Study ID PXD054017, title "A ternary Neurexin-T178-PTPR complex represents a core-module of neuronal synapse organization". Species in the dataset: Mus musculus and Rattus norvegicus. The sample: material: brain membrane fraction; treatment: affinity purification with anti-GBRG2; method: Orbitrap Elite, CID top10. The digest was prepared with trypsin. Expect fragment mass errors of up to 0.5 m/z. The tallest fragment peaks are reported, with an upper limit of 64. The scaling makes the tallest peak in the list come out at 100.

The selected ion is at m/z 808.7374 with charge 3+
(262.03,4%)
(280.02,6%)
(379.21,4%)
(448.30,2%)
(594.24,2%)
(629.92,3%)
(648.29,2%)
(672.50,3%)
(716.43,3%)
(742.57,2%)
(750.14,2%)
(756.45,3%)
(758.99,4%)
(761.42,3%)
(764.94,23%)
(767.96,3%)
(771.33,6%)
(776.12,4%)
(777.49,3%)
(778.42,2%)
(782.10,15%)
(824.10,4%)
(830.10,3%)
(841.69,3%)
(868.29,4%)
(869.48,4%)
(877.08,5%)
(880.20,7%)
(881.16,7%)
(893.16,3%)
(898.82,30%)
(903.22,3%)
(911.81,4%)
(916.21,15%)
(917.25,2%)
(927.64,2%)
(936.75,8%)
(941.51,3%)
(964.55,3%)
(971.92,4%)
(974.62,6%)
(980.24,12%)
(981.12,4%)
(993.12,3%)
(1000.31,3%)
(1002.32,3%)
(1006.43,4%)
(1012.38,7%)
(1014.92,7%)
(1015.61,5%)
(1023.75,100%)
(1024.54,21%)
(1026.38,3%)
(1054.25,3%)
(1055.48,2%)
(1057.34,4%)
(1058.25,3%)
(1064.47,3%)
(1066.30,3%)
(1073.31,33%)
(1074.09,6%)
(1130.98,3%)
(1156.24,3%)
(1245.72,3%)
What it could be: {"(fo)-NHVSQAIYLLANRDESYQFK": "80%"}
Peak labels: y12^2 at 742.57, y13^2 at 824.10, y16^2 at 980.24, y17^2 at 1023.75, y18^2 at 1073.31, b2 at 280.02, b3 at 379.21, b5 at 594.24, b8 at 941.51, b15^2 at 877.08, y15^2 or y7 at 916.21